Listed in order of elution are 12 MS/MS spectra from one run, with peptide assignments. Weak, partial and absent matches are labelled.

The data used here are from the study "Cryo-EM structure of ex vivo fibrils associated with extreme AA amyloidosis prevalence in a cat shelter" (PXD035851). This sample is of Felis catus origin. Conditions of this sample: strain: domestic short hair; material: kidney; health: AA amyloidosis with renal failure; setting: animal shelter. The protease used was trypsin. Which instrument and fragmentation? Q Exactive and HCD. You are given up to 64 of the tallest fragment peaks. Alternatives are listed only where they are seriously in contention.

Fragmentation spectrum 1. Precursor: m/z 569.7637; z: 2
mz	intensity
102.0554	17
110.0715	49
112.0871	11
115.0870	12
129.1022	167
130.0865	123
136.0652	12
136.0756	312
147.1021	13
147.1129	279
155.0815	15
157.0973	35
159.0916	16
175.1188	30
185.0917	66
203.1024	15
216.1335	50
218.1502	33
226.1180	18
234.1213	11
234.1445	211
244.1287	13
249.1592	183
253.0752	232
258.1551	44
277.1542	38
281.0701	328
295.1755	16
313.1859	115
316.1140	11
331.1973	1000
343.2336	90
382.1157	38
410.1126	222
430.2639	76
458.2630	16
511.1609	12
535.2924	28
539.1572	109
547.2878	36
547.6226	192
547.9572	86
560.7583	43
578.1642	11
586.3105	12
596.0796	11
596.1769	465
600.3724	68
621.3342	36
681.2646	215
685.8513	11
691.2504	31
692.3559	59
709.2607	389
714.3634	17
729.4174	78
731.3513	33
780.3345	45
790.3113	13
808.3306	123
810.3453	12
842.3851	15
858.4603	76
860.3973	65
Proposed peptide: C[Pyro-carbamidomethyl]HEEGLVPSK
Assignment confidence: more likely than not, 75%
Fragment ions:
- E immonium, 102.0554
- H immonium, 110.0715
- y1-18, 129.1022
- y1-17, 130.0865
- y1, 147.1129
- internal PS-28, 157.0973
- internal PS, 185.0917
- y2-18, 216.1335
- y2, 234.1445
- a2, 253.0752
- b2, 281.0701
- y3-18, 313.1859
- internal EEG, 316.1140
- y3, 331.1973
- a3, 382.1157
- b3, 410.1126
- y4, 430.2639
- a4, 511.1609
- b4, 539.1572
- precursor-18(2+), 560.7583
- b5-18, 578.1642
- b5, 596.1769
- y6, 600.3724
- a6, 681.2646
- b6-18, 691.2504
- b6, 709.2607
- y7, 729.4174
- a7, 780.3345
- b7-18, 790.3113
- b7, 808.3306
- y8, 858.4603

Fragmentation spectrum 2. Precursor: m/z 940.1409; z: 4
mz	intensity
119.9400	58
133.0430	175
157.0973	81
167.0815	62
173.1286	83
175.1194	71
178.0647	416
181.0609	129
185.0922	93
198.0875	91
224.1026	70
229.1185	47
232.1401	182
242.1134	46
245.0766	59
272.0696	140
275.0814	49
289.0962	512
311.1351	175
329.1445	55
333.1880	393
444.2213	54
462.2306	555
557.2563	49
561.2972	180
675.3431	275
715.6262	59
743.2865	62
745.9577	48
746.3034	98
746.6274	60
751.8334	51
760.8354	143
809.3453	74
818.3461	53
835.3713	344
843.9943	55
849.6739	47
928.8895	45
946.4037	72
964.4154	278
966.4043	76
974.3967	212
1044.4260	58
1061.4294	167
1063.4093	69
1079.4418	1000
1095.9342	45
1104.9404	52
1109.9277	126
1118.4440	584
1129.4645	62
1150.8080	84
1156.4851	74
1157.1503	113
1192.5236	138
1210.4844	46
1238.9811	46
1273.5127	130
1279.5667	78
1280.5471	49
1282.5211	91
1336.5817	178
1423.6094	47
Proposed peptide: C[Carbamidomethyl]QPGYHSLTEAGC[Carbamidomethyl]RPC[Carbamidomethyl]SC[Carbamidomethyl]NPSGSIDEC[Carbamidomethyl]NVETGR as its M+2 isotope
Assignment confidence: almost certain, 99%
Source protein: Laminin subunit gamma 1 (LAMC1, A0ABI7WDT3)
Taxon: Felis catus
Residues whose order the peaks leave open: C1-Q2, P3-H6, S7-R14, P15-C18
Fragment ions:
- a1, 133.0430
- internal PS-28, 157.0973
- internal PS-18, 167.0815
- y1, 175.1194
- internal PS, 185.0922
- internal PSG-18, 224.1026
- internal ID, 229.1185
- y2, 232.1401
- internal PSG, 242.1134
- internal DE, 245.0766
- b2-17, 272.0696
- internal C[Carbamidomethyl]N, 275.0814
- b2, 289.0962
- internal PSGS, 329.1445
- y3, 333.1880
- y4-18, 444.2213
- y4, 462.2306
- internal PSGSID, 557.2563
- y5, 561.2972
- y6, 675.3431
- b6, 743.2865
- b19(3+), 745.9577
- y14-18(2+), 751.8334
- y14(2+), 760.8354
- b14(2+), 809.3453
- y7-17, 818.3461
- y7, 835.3713
- b16-18(2+), 928.8895
- y8-18, 946.4037
- y8, 964.4154
- b26(3+), 974.3967
- b18(2+), 1061.4294
- y9, 1079.4418
- b19-17(2+), 1109.9277
- b19(2+), 1118.4440
- y31(3+), 1156.4851
- y10, 1192.5236
- b21(2+), 1210.4844
- b23-18(2+), 1273.5127
- y11, 1279.5667
- b23(2+), 1282.5211
- y12, 1336.5817
- y13, 1423.6094

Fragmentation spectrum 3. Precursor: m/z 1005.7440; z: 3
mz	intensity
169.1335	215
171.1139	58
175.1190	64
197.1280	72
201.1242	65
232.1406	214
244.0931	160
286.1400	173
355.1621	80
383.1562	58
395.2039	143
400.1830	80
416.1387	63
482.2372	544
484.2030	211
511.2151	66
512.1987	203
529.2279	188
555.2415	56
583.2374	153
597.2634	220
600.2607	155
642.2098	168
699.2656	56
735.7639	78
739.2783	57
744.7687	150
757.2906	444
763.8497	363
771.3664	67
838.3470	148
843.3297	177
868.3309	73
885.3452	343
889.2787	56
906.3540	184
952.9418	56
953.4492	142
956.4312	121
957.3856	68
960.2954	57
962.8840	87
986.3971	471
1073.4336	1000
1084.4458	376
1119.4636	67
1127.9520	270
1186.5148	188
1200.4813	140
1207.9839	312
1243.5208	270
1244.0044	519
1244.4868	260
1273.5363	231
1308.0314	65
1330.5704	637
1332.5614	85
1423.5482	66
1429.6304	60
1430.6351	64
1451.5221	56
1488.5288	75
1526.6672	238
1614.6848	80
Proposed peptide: LGN[Deamidated]NEAC[Carbamidomethyl]SPC[Carbamidomethyl]HC[Carbamidomethyl]SPVGSLSTQC[Carbamidomethyl]DSYGR as its M+1 isotope
Assignment confidence: highly likely, 85%
Source protein: Laminin subunit gamma 1 (LAMC1, A0ABI7WDT1)
Taxon: Felis catus
Residues whose order the peaks leave open: L1-G2, P9-S13
Fragment ions:
- internal PV-28, 169.1335
- b2, 171.1139
- y1, 175.1190
- internal PV, 197.1280
- internal SL, 201.1242
- y2, 232.1406
- internal NE, 244.0931
- b3, 286.1400
- b4-17, 383.1562
- y3, 395.2039
- b4, 400.1830
- internal GN[Deamidated]NE, 416.1387
- y4, 482.2372
- b5-18, 511.2151
- b5-17, 512.1987
- b5, 529.2279
- b6-17, 583.2374
- y5, 597.2634
- b6, 600.2607
- internal PC[Carbamidomethyl]HC[Carbamidomethyl]S, 642.2098
- b13-18(2+), 735.7639
- y6-18, 739.2783
- b13(2+), 744.7687
- y6, 757.2906
- y14(2+), 763.8497
- y7-17, 868.3309
- y7, 885.3452
- b17-17(2+), 906.3540
- b18-17(2+), 962.8840
- y8, 986.3971
- y9, 1073.4336
- y19(2+), 1084.4458
- y20-17(2+), 1119.4636
- y20(2+), 1127.9520
- y10, 1186.5148
- b22-18(2+), 1200.4813
- y21(2+), 1207.9839
- y22(2+), 1243.5208
- y11, 1273.5363
- y23(2+), 1308.0314
- y12, 1330.5704
- y13, 1429.6304
- y13+i, 1430.6351
- b13, 1488.5288
- y14, 1526.6672

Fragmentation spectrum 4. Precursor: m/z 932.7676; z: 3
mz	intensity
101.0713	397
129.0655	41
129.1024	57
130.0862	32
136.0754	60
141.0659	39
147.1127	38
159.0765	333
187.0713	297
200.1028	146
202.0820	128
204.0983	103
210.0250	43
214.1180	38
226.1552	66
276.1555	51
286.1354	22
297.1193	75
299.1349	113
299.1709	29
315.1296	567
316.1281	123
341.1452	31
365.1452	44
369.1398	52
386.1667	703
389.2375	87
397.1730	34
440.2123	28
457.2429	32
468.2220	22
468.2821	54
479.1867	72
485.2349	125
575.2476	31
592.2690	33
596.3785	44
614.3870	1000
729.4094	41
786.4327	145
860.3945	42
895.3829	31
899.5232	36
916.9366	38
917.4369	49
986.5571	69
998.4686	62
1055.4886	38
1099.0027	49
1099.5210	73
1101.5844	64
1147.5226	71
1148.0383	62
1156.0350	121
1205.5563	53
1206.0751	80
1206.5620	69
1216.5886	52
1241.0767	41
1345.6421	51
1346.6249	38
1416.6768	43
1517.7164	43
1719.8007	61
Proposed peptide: DAQAVNSNYLSDTAEDDSLGDPKLEK as its M+1 isotope
Assignment confidence: almost certain, 99%
Source protein: LDL receptor related protein associated protein 1 (LRPAP1, A0ABI7ZB08)
Taxon: Felis catus
Residues whose order the peaks leave open: D1-A2, S11-D12, P22-K23
Fragment ions:
- Q immonium, 101.0713
- y1-18, 129.1024
- y1-17, 130.0862
- Y immonium, 136.0754
- y1, 147.1127
- a2, 159.0765
- b2, 187.0713
- internal AQ, 200.1028
- internal NS, 202.0820
- internal VN, 214.1180
- internal PK, 226.1552
- y2, 276.1555
- b3-18, 297.1193
- internal QAV, 299.1709
- b3, 315.1296
- internal SNY, 365.1452
- b4-17, 369.1398
- b4, 386.1667
- y3, 389.2375
- internal PKLE, 468.2821
- internal NSNY, 479.1867
- b5, 485.2349
- y5-18, 596.3785
- y5, 614.3870
- y6, 729.4094
- y7, 786.4327
- y16(2+), 860.3945
- y8, 899.5232
- y17(2+), 916.9366
- y17(2+)+i, 917.4369
- y9, 986.5571
- y18(2+), 998.4686
- y19(2+), 1055.4886
- y20(2+), 1099.0027
- y10, 1101.5844
- y21-17(2+), 1147.5226
- y21(2+), 1156.0350
- y22(2+), 1205.5563
- y11, 1216.5886
- y23(2+), 1241.0767
- y12, 1345.6421
- y13, 1416.6768
- y14, 1517.7164
- y16, 1719.8007

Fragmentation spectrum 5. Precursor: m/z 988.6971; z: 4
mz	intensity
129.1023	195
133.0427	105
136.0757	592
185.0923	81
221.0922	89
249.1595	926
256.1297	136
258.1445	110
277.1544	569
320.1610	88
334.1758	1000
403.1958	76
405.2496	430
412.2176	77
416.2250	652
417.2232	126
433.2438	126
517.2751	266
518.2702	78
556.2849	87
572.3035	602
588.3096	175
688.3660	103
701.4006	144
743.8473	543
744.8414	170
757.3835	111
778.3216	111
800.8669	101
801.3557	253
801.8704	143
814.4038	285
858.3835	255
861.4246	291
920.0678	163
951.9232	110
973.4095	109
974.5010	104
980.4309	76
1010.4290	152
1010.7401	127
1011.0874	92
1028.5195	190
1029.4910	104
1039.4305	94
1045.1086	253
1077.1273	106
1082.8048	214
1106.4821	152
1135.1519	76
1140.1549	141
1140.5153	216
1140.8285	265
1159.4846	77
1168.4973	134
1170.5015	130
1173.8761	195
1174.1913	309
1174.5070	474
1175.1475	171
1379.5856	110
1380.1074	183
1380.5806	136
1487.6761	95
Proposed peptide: LYGVTTALSQC[Carbamidomethyl]PQGHNYC[Carbamidomethyl]SVNN[Deamidated]GGC[Carbamidomethyl]THLC[Carbamidomethyl]LATPGSR
Assignment confidence: more likely than not, 80%
Could also be: LYGVTTALSQC[Carbamidomethyl]PQGHNYC[Carbamidomethyl]SVN[Deamidated]NGGC[Carbamidomethyl]THLC[Carbamidomethyl]LATPGSR [less likely, 15%]
Localization is not certain.
Source protein: Nidogen 1 (NID1, A0ABI7YUA3)
Taxon: Felis catus
Fragment ions for the leading candidate:
- C(cam) immonium, 133.0427
- Y immonium, 136.0757
- internal YG, 221.0922
- a2, 249.1595
- internal TPG, 256.1297
- internal GVT, 258.1445
- b2, 277.1544
- internal YGV, 320.1610
- b3, 334.1758
- a4, 405.2496
- y4, 416.2250
- b4, 433.2438
- y5, 517.2751
- y10(2+), 556.2849
- y6, 588.3096
- b7-18, 688.3660
- y14(2+), 743.8473
- y15(2+), 801.3557
- y16(2+), 858.3835
- y8, 861.4246
- y25(3+), 920.0678
- y26(3+), 973.4095
- y9, 974.5010
- y28(3+), 1045.1086
- y29(3+), 1082.8048
- y30(3+), 1106.4821
- y31(3+), 1140.1549
- y25(2+), 1379.5856

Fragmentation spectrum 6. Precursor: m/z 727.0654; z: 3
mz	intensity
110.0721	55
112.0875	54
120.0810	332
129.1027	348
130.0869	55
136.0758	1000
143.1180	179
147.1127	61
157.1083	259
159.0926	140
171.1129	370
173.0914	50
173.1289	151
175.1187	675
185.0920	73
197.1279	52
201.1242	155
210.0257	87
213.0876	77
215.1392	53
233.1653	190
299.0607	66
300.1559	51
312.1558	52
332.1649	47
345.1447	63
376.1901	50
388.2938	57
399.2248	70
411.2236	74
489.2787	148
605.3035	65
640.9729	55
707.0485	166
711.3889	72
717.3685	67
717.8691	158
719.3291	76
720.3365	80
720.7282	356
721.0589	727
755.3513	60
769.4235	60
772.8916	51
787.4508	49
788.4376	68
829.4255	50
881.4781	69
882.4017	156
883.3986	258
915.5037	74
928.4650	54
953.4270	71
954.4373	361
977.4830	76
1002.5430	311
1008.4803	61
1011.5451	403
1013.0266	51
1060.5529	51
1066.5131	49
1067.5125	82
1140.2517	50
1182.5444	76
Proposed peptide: RPYSVAIAGYALAQSGRLER as its M+1 isotope
Assignment confidence: more likely than not, 70%
Fragment ions:
- R-17 immonium, 112.0875
- Y immonium, 136.0758
- internal VA-28, 143.1180
- y1-18, 157.1083
- internal VA, 171.1129
- y1, 175.1187
- precursor-18(3+), 720.7282
- precursor-17(3+), 721.0589
- b7, 787.4508
- y15(2+), 788.4376
- b17(2+), 881.4781
- b9, 915.5037
- b19(2+), 1002.5430
- y19(2+), 1011.5451
- b10-18, 1060.5529

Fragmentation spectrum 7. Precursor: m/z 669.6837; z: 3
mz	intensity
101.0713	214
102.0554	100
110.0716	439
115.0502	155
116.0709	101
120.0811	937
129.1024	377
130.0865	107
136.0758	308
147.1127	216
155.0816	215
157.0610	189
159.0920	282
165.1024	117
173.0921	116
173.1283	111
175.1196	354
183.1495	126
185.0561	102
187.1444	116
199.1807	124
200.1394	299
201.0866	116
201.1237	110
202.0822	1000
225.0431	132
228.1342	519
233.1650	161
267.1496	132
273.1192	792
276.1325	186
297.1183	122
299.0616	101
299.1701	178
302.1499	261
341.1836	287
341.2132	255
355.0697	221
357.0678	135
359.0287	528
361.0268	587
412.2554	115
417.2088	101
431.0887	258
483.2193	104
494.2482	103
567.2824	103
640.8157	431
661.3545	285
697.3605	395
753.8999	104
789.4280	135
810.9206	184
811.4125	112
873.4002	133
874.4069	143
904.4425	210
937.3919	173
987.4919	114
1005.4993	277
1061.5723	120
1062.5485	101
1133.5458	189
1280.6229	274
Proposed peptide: SNALNIIFQTDQTEQKR as its M+1 isotope
Assignment confidence: almost certain, 99%
Source protein: Complement C1s (C1S, A0ABI7YR20)
Taxon: Felis catus
Residues whose order the peaks leave open: S1-N2, T13-K16
Fragment ions:
- Q immonium, 101.0713
- E immonium, 102.0554
- F immonium, 120.0811
- y1, 175.1196
- b2-17, 185.0561
- internal LN-28, 200.1394
- b2, 202.0822
- internal LN, 228.1342
- b3, 273.1192
- internal FQ, 276.1325
- internal NAL, 299.1701
- internal ALNI, 412.2554
- b5-17, 483.2193
- y8-18(2+), 494.2482
- y9(2+), 567.2824
- y10(2+), 640.8157
- y5, 661.3545
- y11(2+), 697.3605
- y12(2+), 753.8999
- y6, 789.4280
- y13(2+), 810.9206
- y7, 904.4425
- y8-18, 987.4919
- y8, 1005.4993
- y9, 1133.5458
- y10, 1280.6229

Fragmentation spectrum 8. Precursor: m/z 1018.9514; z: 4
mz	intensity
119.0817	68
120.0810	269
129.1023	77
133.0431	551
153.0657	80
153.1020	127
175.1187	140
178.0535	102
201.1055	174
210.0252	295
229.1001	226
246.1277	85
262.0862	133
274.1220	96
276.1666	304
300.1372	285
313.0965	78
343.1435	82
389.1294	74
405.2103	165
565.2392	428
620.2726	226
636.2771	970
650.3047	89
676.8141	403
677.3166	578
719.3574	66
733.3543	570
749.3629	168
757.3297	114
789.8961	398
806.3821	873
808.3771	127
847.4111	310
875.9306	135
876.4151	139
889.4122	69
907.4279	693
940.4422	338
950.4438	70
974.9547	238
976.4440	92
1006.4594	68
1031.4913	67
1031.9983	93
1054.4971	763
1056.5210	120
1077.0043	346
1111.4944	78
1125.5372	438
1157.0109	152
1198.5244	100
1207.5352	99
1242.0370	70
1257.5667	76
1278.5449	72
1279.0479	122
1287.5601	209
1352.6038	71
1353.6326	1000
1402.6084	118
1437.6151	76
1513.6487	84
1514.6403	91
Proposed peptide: KC[Carbamidomethyl]NPC[Carbamidomethyl]QHGGTVILLDGEC[Carbamidomethyl]LC[Carbamidomethyl]TC[Carbamidomethyl]PM[Oxidation]AFTGIAC[Carbamidomethyl]ETRK as its M+2 isotope
Assignment confidence: more likely than not, 80%
Could also be: KC[Carbamidomethyl]NPC[Carbamidomethyl]QHGGTVILLDGEC[Carbamidomethyl]LC[Carbamidomethyl]TC[Carbamidomethyl]P[Oxidation]MAFTGIAC[Carbamidomethyl]ETRK as its M+2 isotope [less likely, 10%]
Localization is not certain.
Source protein: Complement component C9 (C9, A0ABI8A5A3)
Taxon: Felis catus
Fragment ions for the leading candidate:
- F immonium, 120.0810
- y1-18, 129.1023
- C(cam) immonium, 133.0431
- b11(2+), 620.2726
- b12(2+), 676.8141
- b12(2+)+i, 677.3166
- b13(2+), 733.3543
- y13(2+), 749.3629
- b14(2+), 789.8961
- b15(2+), 847.4111
- b16(2+), 875.9306
- b17(2+), 940.4422
- b19(2+), 1077.0043
- b20(2+), 1157.0109
- b21-18(2+), 1198.5244
- b21(2+), 1207.5352
- b22-18(2+), 1278.5449
- b22-17(2+), 1279.0479
- b22(2+), 1287.5601
- b12, 1352.6038

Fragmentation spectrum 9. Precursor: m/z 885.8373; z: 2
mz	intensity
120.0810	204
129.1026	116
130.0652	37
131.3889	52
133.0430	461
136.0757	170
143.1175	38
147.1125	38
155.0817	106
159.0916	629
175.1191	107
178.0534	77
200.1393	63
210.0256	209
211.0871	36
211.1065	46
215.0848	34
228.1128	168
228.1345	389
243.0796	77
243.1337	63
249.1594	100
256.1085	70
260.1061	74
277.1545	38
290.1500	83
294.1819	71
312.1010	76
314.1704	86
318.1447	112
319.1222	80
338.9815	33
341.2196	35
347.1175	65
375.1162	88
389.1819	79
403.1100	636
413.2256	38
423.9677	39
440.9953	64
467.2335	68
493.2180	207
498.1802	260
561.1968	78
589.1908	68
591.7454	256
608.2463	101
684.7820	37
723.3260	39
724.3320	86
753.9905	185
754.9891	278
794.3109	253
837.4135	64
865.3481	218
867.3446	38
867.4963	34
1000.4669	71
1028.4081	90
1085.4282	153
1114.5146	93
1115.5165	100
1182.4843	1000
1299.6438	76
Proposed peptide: C[Pyro-carbamidomethyl]VC[Carbamidomethyl]WPGYAGEDC[Carbamidomethyl]GTR
Assignment confidence: more likely than not, 75%
Fragment ions:
- C(cam) immonium, 133.0430
- Y immonium, 136.0757
- internal PG, 155.0817
- W immonium, 159.0916
- y1, 175.1191
- a2, 215.0848
- b2, 243.0796
- internal VC[Carbamidomethyl], 260.1061
- internal PGY, 318.1447
- internal C[Carbamidomethyl]W-28, 319.1222
- internal C[Carbamidomethyl]W, 347.1175
- a3, 375.1162
- internal PGYA, 389.1819
- b3, 403.1100
- y4, 493.2180
- a4, 561.1968
- b4, 589.1908
- y11(2+), 591.7454
- y5, 608.2463
- y12(2+), 684.7820
- y7, 794.3109
- y8, 865.3481
- y9, 1028.4081
- y10, 1085.4282
- y11, 1182.4843

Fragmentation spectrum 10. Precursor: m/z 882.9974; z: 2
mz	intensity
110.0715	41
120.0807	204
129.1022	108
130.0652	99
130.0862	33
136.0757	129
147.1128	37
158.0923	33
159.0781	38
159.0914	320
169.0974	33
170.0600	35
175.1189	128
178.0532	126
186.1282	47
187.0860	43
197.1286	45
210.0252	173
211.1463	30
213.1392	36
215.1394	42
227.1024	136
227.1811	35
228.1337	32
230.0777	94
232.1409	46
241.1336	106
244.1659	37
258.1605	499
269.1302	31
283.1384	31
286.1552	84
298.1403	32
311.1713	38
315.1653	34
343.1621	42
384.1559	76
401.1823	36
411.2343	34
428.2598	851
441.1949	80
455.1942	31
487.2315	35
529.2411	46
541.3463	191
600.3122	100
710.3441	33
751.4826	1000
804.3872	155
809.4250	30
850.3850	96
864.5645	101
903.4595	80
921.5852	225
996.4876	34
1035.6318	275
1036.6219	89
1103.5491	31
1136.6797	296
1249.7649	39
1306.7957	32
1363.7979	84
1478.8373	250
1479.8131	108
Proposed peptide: WVDGGLTNGLPILPVGR as its M+1 isotope
Assignment confidence: almost certain, 99%
Source protein: PNPLA domain-containing protein (PNPLA4, A0ABI7VWQ3)
Taxon: Felis catus
Residues whose order the peaks leave open: W1-V2, P11-I12, P14-V15
Fragment ions:
- y1-17, 158.0923
- W immonium, 159.0914
- y1, 175.1189
- internal PV, 197.1286
- internal LP, 211.1463
- internal LT, 215.1394
- internal GGL, 228.1337
- internal DGG, 230.0777
- y2, 232.1409
- a2, 258.1605
- b2, 286.1552
- internal DGGL, 343.1621
- b3, 401.1823
- y4-17, 411.2343
- y4, 428.2598
- y5, 541.3463
- y7, 751.4826
- y8, 864.5645
- y9, 921.5852
- b10-17, 996.4876
- y10, 1035.6318
- y11, 1136.6797
- y12, 1249.7649
- y13, 1306.7957
- y14, 1363.7979
- y15, 1478.8373

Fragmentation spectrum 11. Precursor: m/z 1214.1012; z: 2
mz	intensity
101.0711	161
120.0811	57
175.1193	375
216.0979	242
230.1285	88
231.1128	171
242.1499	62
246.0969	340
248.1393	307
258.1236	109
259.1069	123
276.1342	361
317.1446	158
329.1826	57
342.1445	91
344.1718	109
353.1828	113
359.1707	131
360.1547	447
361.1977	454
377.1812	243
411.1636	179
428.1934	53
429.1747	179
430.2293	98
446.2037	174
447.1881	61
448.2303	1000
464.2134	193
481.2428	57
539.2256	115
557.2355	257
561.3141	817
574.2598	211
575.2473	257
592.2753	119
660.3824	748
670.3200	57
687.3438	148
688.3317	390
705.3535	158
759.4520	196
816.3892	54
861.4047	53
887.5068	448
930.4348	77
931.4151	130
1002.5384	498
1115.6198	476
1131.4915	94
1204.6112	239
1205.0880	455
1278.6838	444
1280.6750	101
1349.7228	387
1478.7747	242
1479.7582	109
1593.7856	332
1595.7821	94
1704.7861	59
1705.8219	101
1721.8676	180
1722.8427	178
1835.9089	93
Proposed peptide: QFTSQLQDEAYLDQVVLSWR as its M+1 isotope
Assignment confidence: almost certain, 99%
Source protein: VWFA domain-containing protein (COL6A2, A0ABI8AFK9)
Taxon: Felis catus
Residues whose order the peaks leave open: Q1-F2
Fragment ions:
- a1, 101.0711
- F immonium, 120.0811
- y1, 175.1193
- internal SQ, 216.0979
- internal QL, 242.1499
- a2, 248.1393
- b2-18, 258.1236
- b2-17, 259.1069
- b2, 276.1342
- internal TSQ, 317.1446
- internal SQL, 329.1826
- y2-17, 344.1718
- b3-18, 359.1707
- b3-17, 360.1547
- y2, 361.1977
- b3, 377.1812
- internal TSQL, 430.2293
- b4-18, 446.2037
- b4-17, 447.1881
- y3, 448.2303
- b4, 464.2134
- y4, 561.3141
- b5-18, 574.2598
- b5-17, 575.2473
- b5, 592.2753
- y5, 660.3824
- b6-18, 687.3438
- b6-17, 688.3317
- b6, 705.3535
- y6, 759.4520
- b7-17, 816.3892
- y7, 887.5068
- b8-18, 930.4348
- b8-17, 931.4151
- y8, 1002.5384
- y9, 1115.6198
- b10-17, 1131.4915
- precursor-17(2+), 1205.0880
- y10, 1278.6838
- y11, 1349.7228
- y12, 1478.7747
- y13, 1593.7856

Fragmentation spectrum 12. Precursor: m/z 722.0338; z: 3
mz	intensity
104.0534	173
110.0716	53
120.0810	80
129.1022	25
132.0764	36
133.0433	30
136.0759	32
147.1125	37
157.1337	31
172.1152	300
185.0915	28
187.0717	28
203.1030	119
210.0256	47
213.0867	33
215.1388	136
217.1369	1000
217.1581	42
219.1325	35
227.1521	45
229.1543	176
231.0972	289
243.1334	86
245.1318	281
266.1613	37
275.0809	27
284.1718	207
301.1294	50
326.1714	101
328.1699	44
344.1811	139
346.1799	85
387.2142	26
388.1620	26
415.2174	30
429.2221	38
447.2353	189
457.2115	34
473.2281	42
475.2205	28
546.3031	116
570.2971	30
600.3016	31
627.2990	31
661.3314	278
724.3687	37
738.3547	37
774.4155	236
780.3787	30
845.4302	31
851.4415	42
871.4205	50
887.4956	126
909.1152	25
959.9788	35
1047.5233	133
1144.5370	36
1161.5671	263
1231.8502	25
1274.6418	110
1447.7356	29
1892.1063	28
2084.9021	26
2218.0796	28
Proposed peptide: MLTELETAINC[Carbamidomethyl]LIDVYHK as its M+1 isotope
Assignment confidence: almost certain, 99%
Source protein: Protein S100 (S100A8, A0ABI7WQM1)
Taxon: Felis catus
Residues whose order the peaks leave open: M1-L2, L5-A8
Fragment ions:
- M immonium, 104.0534
- H immonium, 110.0716
- y1-18, 129.1022
- C(cam) immonium, 133.0433
- Y immonium, 136.0759
- y1, 147.1125
- internal TE-28, 203.1030
- internal TE-18, 213.0867
- internal LT, 215.1388
- a2, 217.1369
- internal TE, 231.0972
- internal EL, 243.1334
- b2, 245.1318
- y2-18, 266.1613
- internal NC[Carbamidomethyl], 275.0809
- y2, 284.1718
- internal YH, 301.1294
- internal LTE-18, 326.1714
- b3-18, 328.1699
- internal LTE, 344.1811
- b3, 346.1799
- internal INC[Carbamidomethyl], 388.1620
- internal LETA, 415.2174
- y3-18, 429.2221
- y3, 447.2353
- b4-18, 457.2115
- b4, 475.2205
- y4, 546.3031
- b5-18, 570.2971
- y5, 661.3314
- y6, 774.4155
- b8-18, 871.4205
- y7, 887.4956
- y16(2+), 959.9788
- y8, 1047.5233
- y9-17, 1144.5370
- y9, 1161.5671
- y10, 1274.6418